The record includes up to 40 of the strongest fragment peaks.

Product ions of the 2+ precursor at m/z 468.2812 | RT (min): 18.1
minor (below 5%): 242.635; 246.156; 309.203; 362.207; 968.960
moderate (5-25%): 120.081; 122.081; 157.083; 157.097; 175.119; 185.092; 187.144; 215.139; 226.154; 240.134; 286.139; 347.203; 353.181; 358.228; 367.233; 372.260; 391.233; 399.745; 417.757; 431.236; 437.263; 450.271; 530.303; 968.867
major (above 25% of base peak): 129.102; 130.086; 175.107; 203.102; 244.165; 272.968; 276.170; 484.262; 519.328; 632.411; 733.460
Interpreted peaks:
244.17: y2 +PK
372.26: y3 +K
519.33: y4 +F
632.41: y5 +L
733.46: y6 +T
367.23: y6++
417.76: y7++ +T
203.10: b2 +TT
129.10: y1-H2O
130.09: y1-NH3
226.15: y2-H2O
358.23: y6-H2O++
185.09: b2-H2O
286.14: b3-H2O
175.11: a2
187.14: int TL-CO
215.14: int TL
276.17: int FK
362.21: int TLF
120.08: imm. F
Rank 1: TTTLFKPK (very strong)
Mods: none
Formula: C44H74N10O12
Calculated monoisotopic mass: 934.5488 Da
Matched intensity: 73%
Organism: Spironucleus salmonicida
Order not shown by the fragments: P7-K8

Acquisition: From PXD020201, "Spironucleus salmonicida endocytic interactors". Origin (species): Spironucleus salmonicida. Conditions of this sample: extract: native anti-HA co-immunoprecipitation eluate. Digestion protease: trypsin. The spectra were recorded on Orbitrap Fusion Lumos.